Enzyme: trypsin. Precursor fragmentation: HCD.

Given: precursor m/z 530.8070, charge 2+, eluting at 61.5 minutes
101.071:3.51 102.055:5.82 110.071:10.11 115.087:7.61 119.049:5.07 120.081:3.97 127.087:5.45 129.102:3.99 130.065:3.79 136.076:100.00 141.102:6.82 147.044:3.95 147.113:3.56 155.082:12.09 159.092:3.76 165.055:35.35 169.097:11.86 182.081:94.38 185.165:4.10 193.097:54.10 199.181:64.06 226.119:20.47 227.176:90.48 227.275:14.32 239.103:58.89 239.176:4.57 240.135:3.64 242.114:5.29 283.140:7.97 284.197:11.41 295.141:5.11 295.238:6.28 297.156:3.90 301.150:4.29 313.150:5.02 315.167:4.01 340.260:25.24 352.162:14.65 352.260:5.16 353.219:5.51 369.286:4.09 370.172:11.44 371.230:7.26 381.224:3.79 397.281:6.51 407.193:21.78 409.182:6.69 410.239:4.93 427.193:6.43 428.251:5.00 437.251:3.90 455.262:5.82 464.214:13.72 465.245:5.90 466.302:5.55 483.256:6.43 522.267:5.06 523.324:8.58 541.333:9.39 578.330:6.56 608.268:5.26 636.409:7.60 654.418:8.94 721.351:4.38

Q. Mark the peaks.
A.
m/z 182.081: y1 +Y
m/z 239.103: y2 +G
m/z 407.193: y4 +PA
m/z 464.214: y5 +G
m/z 608.268: y7 +GS
m/z 721.351: y8 +L
m/z 227.176: b2 +LL
m/z 340.260: b3 +I
m/z 654.418: b7
m/z 636.409: b7-18
m/z 199.181: a2
m/z 127.087: GP-28 internal
m/z 141.102: PA-28 internal
m/z 155.082: GP internal
m/z 169.097: PA internal
m/z 226.119: GPA internal
m/z 242.114: SGP internal
m/z 283.140: GPAG internal
m/z 284.197: ILG internal
m/z 313.150: SGPA internal
m/z 315.167: LGSG internal
m/z 371.230: ILGS internal
m/z 397.281: LILG internal
m/z 136.076: Imm-Y

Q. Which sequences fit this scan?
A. LLILGSGPAGY
Reliability: almost certain, 99%